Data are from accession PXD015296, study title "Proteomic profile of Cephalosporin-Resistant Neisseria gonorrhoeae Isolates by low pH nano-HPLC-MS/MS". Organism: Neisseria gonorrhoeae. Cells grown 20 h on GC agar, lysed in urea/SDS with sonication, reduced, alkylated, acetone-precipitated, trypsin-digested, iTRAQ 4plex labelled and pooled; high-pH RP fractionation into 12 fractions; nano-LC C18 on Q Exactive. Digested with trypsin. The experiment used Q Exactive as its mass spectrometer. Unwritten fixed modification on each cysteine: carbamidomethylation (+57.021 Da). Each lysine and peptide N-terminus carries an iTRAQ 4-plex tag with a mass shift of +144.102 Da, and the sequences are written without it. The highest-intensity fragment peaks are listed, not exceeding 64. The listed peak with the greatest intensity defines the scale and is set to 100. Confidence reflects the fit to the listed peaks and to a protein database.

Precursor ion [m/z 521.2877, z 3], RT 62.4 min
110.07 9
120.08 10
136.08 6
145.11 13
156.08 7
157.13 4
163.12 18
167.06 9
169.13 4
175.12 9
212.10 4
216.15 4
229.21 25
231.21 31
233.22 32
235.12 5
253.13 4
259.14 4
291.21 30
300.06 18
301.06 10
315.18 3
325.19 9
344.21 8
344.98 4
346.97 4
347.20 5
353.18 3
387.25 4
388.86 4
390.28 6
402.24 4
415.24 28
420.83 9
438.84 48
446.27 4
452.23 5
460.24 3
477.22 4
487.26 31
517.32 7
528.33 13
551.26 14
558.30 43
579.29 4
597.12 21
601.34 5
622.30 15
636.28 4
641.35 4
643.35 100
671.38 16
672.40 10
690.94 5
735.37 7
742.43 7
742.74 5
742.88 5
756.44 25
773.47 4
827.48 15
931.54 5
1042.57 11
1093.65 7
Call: AQALDLALAGM(ox)ATR
How sure: secure
Modifications: oxidation on M11; Elemental formula: C63[13C]3H116N19[15N]O21S; Calculated monoisotopic mass: 1560.8416 Da; Precursor error: -0.2 ppm; Matched intensity: 44%; Backbone bonds with an ion: 11 of 13; Observed mass: 1560.841 Da
Fragment annotation:
110.07 9 unknown
120.08 10 unknown
136.08 6 unknown
145.11 13 whole tag
156.08 7 unknown
157.13 4 unknown
163.12 18 unknown
167.06 9 unknown
169.13 4 unknown
175.12 9 y(1)
212.10 4 unknown
216.15 4 b(1)
229.21 25 unknown
231.21 31 unknown
233.22 32 unknown
235.12 5 unknown
253.13 4 unknown
259.14 4 y(2)-NH3
291.21 30 unknown
300.06 18 unknown
301.06 10 unknown
315.18 3 unknown
325.19 9 unknown
344.21 8 b(2)
344.98 4 unknown
346.97 4 unknown
347.20 5 y(3)
353.18 3 unknown
387.25 4 a(3)
388.86 4 unknown
390.28 6 unknown
402.24 4 unknown
415.24 28 b(3)
420.83 9 unknown
438.84 48 unknown
446.27 4 unknown
452.23 5 unknown
460.24 3 unknown
477.22 4 unknown
487.26 31 y(5)-CH4SO
517.32 7 unknown
528.33 13 b(4)
551.26 14 y(5)
558.30 43 y(6)-CH4SO
579.29 4 unknown
597.12 21 unknown
601.34 5 unknown
622.30 15 y(6)
636.28 4 unknown
641.35 4 unknown
643.35 100 b(5)
671.38 16 y(7)-CH4SO
672.40 10 unknown
690.94 5 unknown
735.37 7 unknown
742.43 7 unknown
742.74 5 unknown
742.88 5 unknown
756.44 25 b(6)
773.47 4 unknown
827.48 15 b(7)
931.54 5 unknown
1042.57 11 unknown
1093.65 7 unknown